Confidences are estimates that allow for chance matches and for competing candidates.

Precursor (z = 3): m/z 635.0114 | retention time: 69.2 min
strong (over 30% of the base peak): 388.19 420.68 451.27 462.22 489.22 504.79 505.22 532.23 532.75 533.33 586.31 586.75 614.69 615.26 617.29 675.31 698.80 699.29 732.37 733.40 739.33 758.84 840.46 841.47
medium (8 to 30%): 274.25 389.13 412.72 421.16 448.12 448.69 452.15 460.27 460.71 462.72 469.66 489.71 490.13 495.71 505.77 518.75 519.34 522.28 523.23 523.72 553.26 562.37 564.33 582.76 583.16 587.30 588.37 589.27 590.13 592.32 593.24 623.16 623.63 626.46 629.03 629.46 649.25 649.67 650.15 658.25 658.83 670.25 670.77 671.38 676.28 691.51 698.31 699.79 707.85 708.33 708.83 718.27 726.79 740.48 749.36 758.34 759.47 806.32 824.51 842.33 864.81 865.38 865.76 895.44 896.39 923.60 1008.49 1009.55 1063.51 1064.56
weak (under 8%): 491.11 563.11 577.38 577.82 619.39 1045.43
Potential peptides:
- [TMTpro]-TSVFTPAYGSVTNVR (99%)
PTMs: a TMTpro tag on the N-terminus
Molecular formula: C79[13C]7H136N20[15N]2O26
Backbone bonds with an ion: 10 of 14
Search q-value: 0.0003
Peak identities:
274.25  y2 +VR
388.19  y3 +N
489.22  y4 +T
588.37  y5 +V
675.31  y6 +S
732.37  y7 +G
895.44  y8 +Y
448.12  y8 2+
1063.51  y10 +PA
532.75  y10 2+
582.76  y11 2+ +T
592.32  b3 +[TMTpro]-TSV
739.33  b4 +F
840.46  b5 +T
1008.49  b7 +PA
504.79  b7 2+
586.31  b8 2+ +Y
615.26  b9 2+ +G
707.85  b11 2+ +SV
758.84  b12 2+ +T
1045.43  y10-H2O
577.38  b8-H2O 2+
698.80  b11-H2O 2+
564.33  a3
749.36  y14 2+ or b12-H2O 2+
389.13  y3 M+1
593.24  b3 M+1
740.48  b4 M+1
841.47  b5 M+1
1064.56  y10 M+1

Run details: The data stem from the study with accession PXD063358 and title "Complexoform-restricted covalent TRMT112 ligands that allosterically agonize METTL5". Origin (species): Homo sapiens. Ramos cells treated with competitors (50 µM, 3 h) then alkyne probes (10 µM, 1 h); lysate click-conjugated to biotin-azide, streptavidin-enriched, on-bead trypsin digest, TMT labelled, fractionated; C18 nanoLC, Orbitrap MS3-based TMT quantification. Recorded for this sample: strain: Ramos; material: cells; extract: streptavidin enrichment of probe-labelled proteins (protein-directed ABPP); method: TMT multiplex, MS3, Orbitrap; multiplexed conditions: DMSO or competitors FWG-1A, FWG-1B, FWG-2A, FWG-2B (50 µM, 3 h) followed by alkyne probes FWG-3A, FWG-3B, FWG-4A, FWG-4B (10 µM, 1 h); fraction: 09. Peptides were generated by digestion with trypsin. Fragmentation mode: CID. Low-resolution MS/MS; allow 0.5 m/z on fragment masses.